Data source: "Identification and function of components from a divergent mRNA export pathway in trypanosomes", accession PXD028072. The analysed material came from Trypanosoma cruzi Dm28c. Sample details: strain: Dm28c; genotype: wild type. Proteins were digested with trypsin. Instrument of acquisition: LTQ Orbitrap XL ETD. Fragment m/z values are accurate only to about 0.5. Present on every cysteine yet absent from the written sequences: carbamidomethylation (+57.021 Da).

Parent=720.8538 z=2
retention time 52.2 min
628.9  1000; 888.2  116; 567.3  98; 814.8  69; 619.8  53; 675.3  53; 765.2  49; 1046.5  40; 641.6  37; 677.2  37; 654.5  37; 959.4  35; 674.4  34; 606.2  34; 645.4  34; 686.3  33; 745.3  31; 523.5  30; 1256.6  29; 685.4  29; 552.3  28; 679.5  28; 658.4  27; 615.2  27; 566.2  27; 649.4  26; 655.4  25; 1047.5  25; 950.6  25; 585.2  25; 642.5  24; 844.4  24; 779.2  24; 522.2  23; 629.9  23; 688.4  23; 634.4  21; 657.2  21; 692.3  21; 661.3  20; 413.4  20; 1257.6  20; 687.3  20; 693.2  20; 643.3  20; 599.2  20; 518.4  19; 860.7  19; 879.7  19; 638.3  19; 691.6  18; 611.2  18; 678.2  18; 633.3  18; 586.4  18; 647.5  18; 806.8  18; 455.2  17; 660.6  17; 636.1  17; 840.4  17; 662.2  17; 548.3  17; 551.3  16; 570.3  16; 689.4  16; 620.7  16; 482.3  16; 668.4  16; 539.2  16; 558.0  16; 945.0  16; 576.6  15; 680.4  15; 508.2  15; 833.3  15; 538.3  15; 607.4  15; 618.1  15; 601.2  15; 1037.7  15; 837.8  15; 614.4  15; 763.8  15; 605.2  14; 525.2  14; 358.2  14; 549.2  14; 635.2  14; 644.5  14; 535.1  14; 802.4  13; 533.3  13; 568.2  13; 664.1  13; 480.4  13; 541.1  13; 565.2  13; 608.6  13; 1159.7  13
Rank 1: ALPLSDEYFETR
Match confidence: fairly confident, 95%
Chemical formula: C65H97N15O22; Monoisotopic mass: 1439.6933 Da; Precursor mass error: -0.1 ppm; Backbone bonds with an ion: 6 of 11; Species: Trypanosoma cruzi; Observed mass: 1439.693 Da
Explained peaks:
- y10++, 628.9
- y8, 1046.5
- y7, 959.4
- y10, 1256.6
- y11++, 685.4
- y4, 552.3
- y8 isotope, 1047.5
- y6, 844.4
- y10 isotope, 1257.6